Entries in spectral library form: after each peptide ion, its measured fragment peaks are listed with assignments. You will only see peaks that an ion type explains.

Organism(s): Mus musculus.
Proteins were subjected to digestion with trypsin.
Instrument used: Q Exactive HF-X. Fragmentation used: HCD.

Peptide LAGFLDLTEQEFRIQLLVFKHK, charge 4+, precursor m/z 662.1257
1129.1448 / 36 y18 2+
1120.6134 / 11 y18-NH3 2+
1072.5989 / 71 y17 2+
1063.5944 / 17 y17-H2O 2+
1015.0856 / 38 y16 2+
958.5432 / 100 y15 2+
950.0369 / 14 y15-NH3 2+
908.0147 / 52 y14 2+
899.5119 / 17 y14-NH3 2+
899.0043 / 11 y14-H2O 2+
884.5657 / 9 y7
843.4973 / 51 y13 2+
834.9955 / 17 y13-NH3 2+
779.4653 / 30 y12 2+
714.9478 / 27 y11 2+
658.4056 / 25 y5
641.4053 / 9 y10 2+
617.3331 / 16 b6
559.3397 / 27 y4
433.2065 / 22 int. GFLD
389.2168 / 13 b4
376.1891 / 14 int. FLD
361.2239 / 31 a4
318.1807 / 14 int. GFL
284.1719 / 50 y2
276.1708 / 10 int. FK
276.1341 / 23 int. AGF
266.1606 / 29 y2-H2O
242.1495 / 32 b3
229.1173 / 21 int. LD
215.1395 / 9 int. LT
205.0971 / 28 int. GF
201.1232 / 24 int. LD-CO
185.1285 / 55 b2
Match probability: 99%